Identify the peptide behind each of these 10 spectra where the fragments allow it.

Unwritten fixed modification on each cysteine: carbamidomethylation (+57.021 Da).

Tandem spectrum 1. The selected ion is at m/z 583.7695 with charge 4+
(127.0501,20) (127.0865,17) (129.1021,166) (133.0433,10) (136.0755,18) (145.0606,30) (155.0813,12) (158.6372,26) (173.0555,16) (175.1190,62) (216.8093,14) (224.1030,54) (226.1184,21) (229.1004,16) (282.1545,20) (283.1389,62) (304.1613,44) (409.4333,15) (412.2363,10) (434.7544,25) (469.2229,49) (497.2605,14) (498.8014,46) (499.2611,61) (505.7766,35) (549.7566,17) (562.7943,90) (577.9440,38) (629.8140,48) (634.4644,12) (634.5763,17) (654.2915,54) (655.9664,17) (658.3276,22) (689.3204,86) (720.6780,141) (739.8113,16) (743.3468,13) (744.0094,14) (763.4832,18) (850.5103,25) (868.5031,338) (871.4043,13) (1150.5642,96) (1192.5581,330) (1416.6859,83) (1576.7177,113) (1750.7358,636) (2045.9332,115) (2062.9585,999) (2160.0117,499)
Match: DGPPLRGSNMDFREPTEEER
Confidence in the match: strong
Mods: none; Precursor mass error: -2.6 ppm; Share of listed intensity explained: 49%; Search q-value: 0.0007; Protein's organism: Homo sapiens; Precursor neutral mass: 2331.049 Da; Residues the ladder does not order: D1-G2, P4-M10, F12-E18
Fragment ions:
| m/z | ion |
|---|---|
| 175.12 | y1 |
| 304.16 | y2 |
| 1192.56 | y9 |
| 654.29 | y10++ |
| 2062.96 | y17 |
| 2160.01 | y18 |
| 720.68 | y18+++ |
| 173.06 | b2 |
| 2045.93 | y17-NH3 |
| 145.06 | a2 |
| 127.09 | int(GP-CO) |
| 155.08 | int(GP) |

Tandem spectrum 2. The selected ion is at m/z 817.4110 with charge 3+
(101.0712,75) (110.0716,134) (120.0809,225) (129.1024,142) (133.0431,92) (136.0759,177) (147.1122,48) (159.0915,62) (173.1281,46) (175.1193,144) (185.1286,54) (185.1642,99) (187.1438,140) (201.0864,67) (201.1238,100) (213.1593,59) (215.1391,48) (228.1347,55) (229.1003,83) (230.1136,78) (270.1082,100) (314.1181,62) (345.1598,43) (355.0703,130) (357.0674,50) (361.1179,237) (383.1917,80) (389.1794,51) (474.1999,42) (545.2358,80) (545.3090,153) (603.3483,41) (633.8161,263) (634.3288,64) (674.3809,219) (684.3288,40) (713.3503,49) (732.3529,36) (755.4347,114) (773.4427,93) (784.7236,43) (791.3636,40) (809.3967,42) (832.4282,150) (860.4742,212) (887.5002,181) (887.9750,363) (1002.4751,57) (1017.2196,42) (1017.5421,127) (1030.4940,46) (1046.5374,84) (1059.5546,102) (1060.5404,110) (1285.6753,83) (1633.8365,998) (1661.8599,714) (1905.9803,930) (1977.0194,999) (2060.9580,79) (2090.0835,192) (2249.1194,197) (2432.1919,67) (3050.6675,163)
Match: AECLAMLGRYPEAQSVASDILR
Confidence in the match: very strong
Mods: only the fixed ones; Precursor mass error: +0.7 ppm; Share of listed intensity explained: 51%; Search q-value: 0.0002; Protein's organism: Homo sapiens; Precursor neutral mass: 2449.211 Da; Residues the ladder does not order: A1-E2, G8-R9, P11-Q14, S18-L21
Fragment ions:
| m/z | ion |
|---|---|
| 175.12 | y1 |
| 603.35 | y5 |
| 674.38 | y6 |
| 773.44 | y7 |
| 860.47 | y8 |
| 1285.68 | y12 |
| 1661.86 | y15 |
| 887.98 | y16++ |
| 1905.98 | y17 |
| 1977.02 | y18 |
| 2090.08 | y19 |
| 201.09 | b2 |
| 361.12 | b3 |
| 474.20 | b4 |
| 545.24 | b5 |
| 1002.48 | b9 |
| 755.43 | y7-H2O |
| 634.33 | y12-H2O++ |
| 185.13 | int(LA) |
| 345.16 | int(CLA) |
| 101.07 | Imm-Q |
| 133.04 | Imm-C(cam) |
| 136.08 | Imm-Y |

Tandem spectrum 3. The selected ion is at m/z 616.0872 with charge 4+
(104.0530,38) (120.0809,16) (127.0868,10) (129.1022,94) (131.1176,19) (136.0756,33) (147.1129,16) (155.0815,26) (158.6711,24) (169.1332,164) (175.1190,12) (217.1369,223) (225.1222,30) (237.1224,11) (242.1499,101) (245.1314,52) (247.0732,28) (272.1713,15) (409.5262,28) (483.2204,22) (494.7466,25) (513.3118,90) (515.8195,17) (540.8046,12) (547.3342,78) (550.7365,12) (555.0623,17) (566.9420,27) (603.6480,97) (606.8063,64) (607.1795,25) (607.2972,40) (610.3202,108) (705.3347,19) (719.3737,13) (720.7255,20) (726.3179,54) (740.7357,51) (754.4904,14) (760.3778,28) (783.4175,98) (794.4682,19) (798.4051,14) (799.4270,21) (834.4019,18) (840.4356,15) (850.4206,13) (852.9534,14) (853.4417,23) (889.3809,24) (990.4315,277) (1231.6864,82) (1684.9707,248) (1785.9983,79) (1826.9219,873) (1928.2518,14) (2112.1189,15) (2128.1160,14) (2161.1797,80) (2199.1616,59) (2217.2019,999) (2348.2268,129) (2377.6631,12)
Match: IMGPNYTPGKKEDLYLKPIQR
Confidence in the match: very strong
Mods: none; Precursor mass error: -0.1 ppm; Share of listed intensity explained: 46%; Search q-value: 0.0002; Protein's organism: Homo sapiens; Precursor neutral mass: 2460.320 Da; Residues the ladder does not order: P4-Y6, G9-D13, L14-Y15, L16-K17, P18-Q20
Fragment ions:
| m/z | ion |
|---|---|
| 175.12 | y1 |
| 513.31 | y4 |
| 754.49 | y6 |
| 515.82 | y8++ |
| 794.47 | y13++ |
| 1684.97 | y14 |
| 1786.00 | y15 |
| 720.73 | y18+++ |
| 2217.20 | y19 |
| 2348.23 | y20 |
| 783.42 | y20+++ |
| 245.13 | b2 |
| 2199.16 | y19-H2O |
| 217.14 | a2 |
| 127.09 | int(GP-CO) |
| 155.08 | int(GP) |
| 242.15 | int(IQ) |
| 104.05 | Imm-M |
| 136.08 | Imm-Y |

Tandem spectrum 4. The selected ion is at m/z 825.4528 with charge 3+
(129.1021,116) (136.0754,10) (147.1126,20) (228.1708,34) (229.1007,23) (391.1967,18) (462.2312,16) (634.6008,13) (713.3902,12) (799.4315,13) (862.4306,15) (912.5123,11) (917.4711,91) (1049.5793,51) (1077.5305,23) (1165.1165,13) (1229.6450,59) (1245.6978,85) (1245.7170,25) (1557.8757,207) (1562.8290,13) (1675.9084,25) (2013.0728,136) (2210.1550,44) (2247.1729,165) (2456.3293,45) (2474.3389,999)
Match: VKSFPKDDPSKPVHLTAFLGYK
Confidence in the match: strong
Mods: none; Precursor mass error: -0.1 ppm; Share of listed intensity explained: 90%; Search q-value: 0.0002; Protein's organism: Homo sapiens; Precursor neutral mass: 2473.337 Da; Residues the ladder does not order: V1-K2, S3-F4, P5-D8, P9-K11, P12-V13, T16-Y21
Fragment ions:
| m/z | ion |
|---|---|
| 147.11 | y1 |
| 799.43 | y7 |
| 912.51 | y8 |
| 1049.58 | y9 |
| 1245.70 | y11 |
| 1557.88 | y14 |
| 2013.07 | y18 |
| 2247.17 | y20 |
| 228.17 | b2 |
| 917.47 | b8 |
| 1229.65 | b11 |
| 713.39 | b13++ |
| 1562.83 | b14 |
| 1675.91 | b15 |
| 129.10 | y1-H2O |
| 2474.34 | parent |
| 136.08 | Imm-Y |

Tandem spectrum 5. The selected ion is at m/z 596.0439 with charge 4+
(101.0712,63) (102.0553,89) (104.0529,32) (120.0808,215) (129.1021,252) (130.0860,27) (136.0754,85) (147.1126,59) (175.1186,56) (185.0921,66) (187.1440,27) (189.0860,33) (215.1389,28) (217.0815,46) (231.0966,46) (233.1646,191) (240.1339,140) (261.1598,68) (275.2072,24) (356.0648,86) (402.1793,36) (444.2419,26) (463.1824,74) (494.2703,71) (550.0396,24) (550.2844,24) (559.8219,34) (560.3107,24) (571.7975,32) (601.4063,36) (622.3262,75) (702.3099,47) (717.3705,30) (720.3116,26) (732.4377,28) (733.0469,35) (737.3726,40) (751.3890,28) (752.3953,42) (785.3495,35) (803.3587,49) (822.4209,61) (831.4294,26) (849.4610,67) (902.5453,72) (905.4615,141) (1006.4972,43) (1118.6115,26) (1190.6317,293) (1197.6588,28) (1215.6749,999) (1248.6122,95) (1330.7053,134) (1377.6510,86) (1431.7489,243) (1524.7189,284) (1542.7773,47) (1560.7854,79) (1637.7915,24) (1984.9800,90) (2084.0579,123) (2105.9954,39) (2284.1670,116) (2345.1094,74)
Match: EKPSYDTETDPSEGLMNVLKK
Confidence in the match: very strong
Mods: none; Precursor mass error: -0.1 ppm; Share of listed intensity explained: 54%; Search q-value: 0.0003; Protein's organism: Homo sapiens; Precursor neutral mass: 2380.146 Da; Residues the ladder does not order: K2-D6, S12-E13, G14-L15, N17-L19
Fragment ions:
| m/z | ion |
|---|---|
| 147.11 | y1 |
| 275.21 | y2 |
| 601.41 | y5 |
| 732.44 | y6 |
| 902.55 | y8 |
| 1118.61 | y10 |
| 559.82 | y10++ |
| 1215.67 | y11 |
| 1330.71 | y12 |
| 444.24 | y12+++ |
| 1431.75 | y13 |
| 1560.79 | y14 |
| 831.43 | y15++ |
| 751.39 | y20+++ |
| 720.31 | b6 |
| 129.10 | y1-H2O |
| 130.09 | y1-NH3 |
| 1197.66 | y11-H2O |
| 1542.78 | y14-H2O |
| 822.42 | y15-H2O++ |
| 2106.00 | y19-H2O |
| 240.13 | b2-H2O |
| 702.31 | b6-H2O |
| 803.36 | b7-H2O |
| 402.18 | b7-H2O++ |
| 102.06 | a1 |
| 185.09 | int(PS) |
| 189.09 | int(DT-CO) |
| 217.08 | int(DT) |
| 231.10 | int(TE) |
| 463.18 | int(PSYD) |
| 104.05 | Imm-M |
| 136.08 | Imm-Y |

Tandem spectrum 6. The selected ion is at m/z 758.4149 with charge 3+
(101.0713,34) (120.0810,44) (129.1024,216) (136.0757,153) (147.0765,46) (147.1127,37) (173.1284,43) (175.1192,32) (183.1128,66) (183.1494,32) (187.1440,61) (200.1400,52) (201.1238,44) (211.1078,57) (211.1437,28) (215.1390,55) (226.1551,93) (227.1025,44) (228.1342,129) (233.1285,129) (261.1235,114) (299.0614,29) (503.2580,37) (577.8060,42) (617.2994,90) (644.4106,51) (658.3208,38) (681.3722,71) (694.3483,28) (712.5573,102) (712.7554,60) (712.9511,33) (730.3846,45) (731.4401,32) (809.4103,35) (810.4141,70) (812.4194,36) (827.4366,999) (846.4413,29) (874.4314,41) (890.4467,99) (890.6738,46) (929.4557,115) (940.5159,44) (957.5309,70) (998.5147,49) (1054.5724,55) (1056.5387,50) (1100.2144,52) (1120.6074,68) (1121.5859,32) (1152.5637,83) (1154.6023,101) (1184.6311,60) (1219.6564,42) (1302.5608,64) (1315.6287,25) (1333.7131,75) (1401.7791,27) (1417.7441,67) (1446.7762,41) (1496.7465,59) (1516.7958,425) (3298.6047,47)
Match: LKAFLASPEYVNLPINGNGKQ
Confidence in the match: very strong
Mods: none; Precursor mass error: +0.6 ppm; Share of listed intensity explained: 39%; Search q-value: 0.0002; Protein's organism: Homo sapiens; Precursor neutral mass: 2272.223 Da; Residues the ladder does not order: L1-A6, P8-E9, G17-K20
Fragment ions:
| m/z | ion |
|---|---|
| 147.08 | y1 |
| 503.26 | y5 |
| 617.30 | y6 |
| 730.38 | y7 |
| 827.44 | y8 |
| 940.52 | y9 |
| 1054.57 | y10 |
| 644.41 | b6 |
| 731.44 | b7 |
| 957.53 | b9 |
| 1120.61 | b10 |
| 1219.66 | b11 |
| 1333.71 | b12 |
| 1446.78 | b13 |
| 810.41 | y8-NH3 |
| 101.07 | Imm-Q |
| 120.08 | Imm-F |
| 136.08 | Imm-Y |

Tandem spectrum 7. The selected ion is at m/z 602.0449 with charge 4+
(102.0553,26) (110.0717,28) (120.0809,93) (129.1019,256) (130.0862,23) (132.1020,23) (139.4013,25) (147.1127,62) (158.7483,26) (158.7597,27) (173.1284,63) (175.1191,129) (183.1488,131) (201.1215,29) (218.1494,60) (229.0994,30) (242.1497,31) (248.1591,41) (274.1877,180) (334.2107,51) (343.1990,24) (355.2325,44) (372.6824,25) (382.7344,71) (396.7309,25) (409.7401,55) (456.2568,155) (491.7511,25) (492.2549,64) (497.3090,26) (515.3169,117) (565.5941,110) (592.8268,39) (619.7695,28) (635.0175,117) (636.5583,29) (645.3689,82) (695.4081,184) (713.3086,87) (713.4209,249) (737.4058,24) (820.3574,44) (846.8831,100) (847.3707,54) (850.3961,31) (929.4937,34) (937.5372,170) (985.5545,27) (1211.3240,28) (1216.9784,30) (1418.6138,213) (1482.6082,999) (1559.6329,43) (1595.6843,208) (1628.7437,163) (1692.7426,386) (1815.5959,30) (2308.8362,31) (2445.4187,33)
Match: KLTATPTPLGGMTGFHM[Oxidation]QTEDR
Confidence in the match: weak
Runners-up: KLTATPTPLGGM[Oxidation]TGFHMQTEDR, weak
The doubt is over which residue is modified.
Protein's organism: Homo sapiens; Precursor neutral mass: 2404.150 Da
Fragment ions (best match):
| m/z | ion |
|---|---|
| 175.12 | y1 |
| 713.31 | y12++ |
| 1482.61 | y13 |
| 1595.68 | y14 |
| 1692.74 | y15 |
| 846.88 | y15++ |
| 515.32 | b5 |
| 713.42 | b7 |
| 737.41 | b15++ |
| 1418.61 | y13-CH4SO |
| 1628.74 | y15-CH4SO |
| 497.31 | b5-H2O |
| 695.41 | b7-H2O |
| 396.73 | b8-H2O++ |
| 102.06 | Imm-E |
| 110.07 | Imm-H |
| 120.08 | Imm-F |

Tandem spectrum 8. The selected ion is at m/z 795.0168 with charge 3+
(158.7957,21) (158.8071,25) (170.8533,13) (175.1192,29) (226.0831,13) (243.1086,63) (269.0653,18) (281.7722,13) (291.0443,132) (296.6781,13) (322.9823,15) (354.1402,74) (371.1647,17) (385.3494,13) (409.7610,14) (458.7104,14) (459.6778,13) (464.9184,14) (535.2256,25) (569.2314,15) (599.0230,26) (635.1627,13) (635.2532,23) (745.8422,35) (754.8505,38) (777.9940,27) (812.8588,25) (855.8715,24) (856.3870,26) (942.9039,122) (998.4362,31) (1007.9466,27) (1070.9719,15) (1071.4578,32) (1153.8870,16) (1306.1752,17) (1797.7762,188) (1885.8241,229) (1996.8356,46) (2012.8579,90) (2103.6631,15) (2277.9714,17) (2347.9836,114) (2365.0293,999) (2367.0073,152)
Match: QNQQSSSDSGSSSSSEDERPKR
Confidence in the match: strong
Mods: none; Precursor mass error: +0.3 ppm; Share of listed intensity explained: 26%; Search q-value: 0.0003; Protein's organism: Homo sapiens; Precursor neutral mass: 2382.029 Da; Residues the ladder does not order: Q1-N2, S7-D8, S9-K21
Fragment ions:
| m/z | ion |
|---|---|
| 175.12 | y1 |
| 754.85 | y14++ |
| 855.87 | y16++ |
| 1797.78 | y17 |
| 942.90 | y18++ |
| 2012.86 | y19 |
| 1070.97 | y20++ |
| 243.11 | b2 |
| 371.16 | b3 |
| 745.84 | y14-H2O++ |
| 998.44 | y19-NH3++ |
| 226.08 | b2-NH3 |
| 354.14 | b3-NH3 |
| 569.23 | b5-NH3 |

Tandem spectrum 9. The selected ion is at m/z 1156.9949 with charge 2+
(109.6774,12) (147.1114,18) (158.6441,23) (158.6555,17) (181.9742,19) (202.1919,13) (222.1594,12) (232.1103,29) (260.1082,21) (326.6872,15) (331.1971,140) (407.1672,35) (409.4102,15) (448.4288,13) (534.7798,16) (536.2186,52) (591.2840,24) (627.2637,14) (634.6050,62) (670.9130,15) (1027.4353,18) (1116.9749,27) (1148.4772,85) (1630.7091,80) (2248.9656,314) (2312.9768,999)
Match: CVFEM[Oxidation]PNENDKLNDMEPSK
Confidence in the match: strong
Mods: oxidation on M5; Precursor mass error: -0.3 ppm; Share of listed intensity explained: 72%; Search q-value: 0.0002; Protein's organism: Homo sapiens; Precursor neutral mass: 2311.975 Da; Residues the ladder does not order: C1-V2, P6-D14, M15-E16, P17-S18
Fragment ions:
| m/z | ion |
|---|---|
| 147.11 | y1 |
| 331.20 | y3 |
| 591.28 | y5 |
| 1630.71 | y14 |
| 1027.44 | y17++ |
| 260.11 | b2 |
| 407.17 | b3 |
| 536.22 | b4 |
| 232.11 | a2 |
| 1148.48 | parent-NH3++ |
| 2312.98 | parent |

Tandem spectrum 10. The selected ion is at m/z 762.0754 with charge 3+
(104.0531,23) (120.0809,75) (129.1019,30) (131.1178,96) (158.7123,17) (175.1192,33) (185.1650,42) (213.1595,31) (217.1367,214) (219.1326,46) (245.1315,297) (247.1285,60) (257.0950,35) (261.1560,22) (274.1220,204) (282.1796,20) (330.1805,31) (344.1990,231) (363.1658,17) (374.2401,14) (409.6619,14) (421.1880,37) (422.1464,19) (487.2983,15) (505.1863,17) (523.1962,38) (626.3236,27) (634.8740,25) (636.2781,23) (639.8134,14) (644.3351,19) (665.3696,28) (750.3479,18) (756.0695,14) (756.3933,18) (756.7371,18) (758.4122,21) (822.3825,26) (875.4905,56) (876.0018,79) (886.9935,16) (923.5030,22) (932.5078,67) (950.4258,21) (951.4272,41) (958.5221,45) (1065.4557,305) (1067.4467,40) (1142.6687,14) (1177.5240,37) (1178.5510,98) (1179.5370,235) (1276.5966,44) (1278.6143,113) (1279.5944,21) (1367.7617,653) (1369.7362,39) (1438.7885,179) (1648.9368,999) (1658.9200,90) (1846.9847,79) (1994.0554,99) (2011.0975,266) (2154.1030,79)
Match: ICFNTPLAPQALEDVKNVVR
Confidence in the match: very strong
Mods: only the fixed ones; Precursor mass error: -0.1 ppm; Share of listed intensity explained: 54%; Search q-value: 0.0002; Protein's organism: Homo sapiens; Precursor neutral mass: 2283.204 Da; Residues the ladder does not order: I1-C2, P6-L7, P9-Q10, A11-L12, E13-K16, N17-V19
Fragment ions:
| m/z | ion |
|---|---|
| 175.12 | y1 |
| 487.30 | y4 |
| 958.52 | y8 |
| 1142.67 | y10 |
| 1367.76 | y12 |
| 1438.79 | y13 |
| 1648.94 | y15 |
| 875.49 | y16++ |
| 932.51 | y17++ |
| 2011.10 | y18 |
| 274.12 | b2 |
| 421.19 | b3 |
| 636.28 | b5 |
| 1846.98 | y17-NH3 |
| 923.50 | y17-H2O++ |
| 1994.06 | y18-NH3 |
| 2154.10 | y19-NH3 |
| 756.07 | parent-H2O+++ |
| 756.39 | parent-NH3+++ |
| 282.18 | int(PLA) |
| 363.17 | int(FNT) |
| 422.15 | int(CFN) |
| 523.20 | int(CFNT) |
| 120.08 | Imm-F |

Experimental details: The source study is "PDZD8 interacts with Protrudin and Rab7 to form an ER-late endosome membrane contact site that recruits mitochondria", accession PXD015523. Sampled organism(s): Homo sapiens. Proteolysis: trypsin. Instrument: Q Exactive Plus. The software merged each recognised isotope cluster into one peak at charge 1.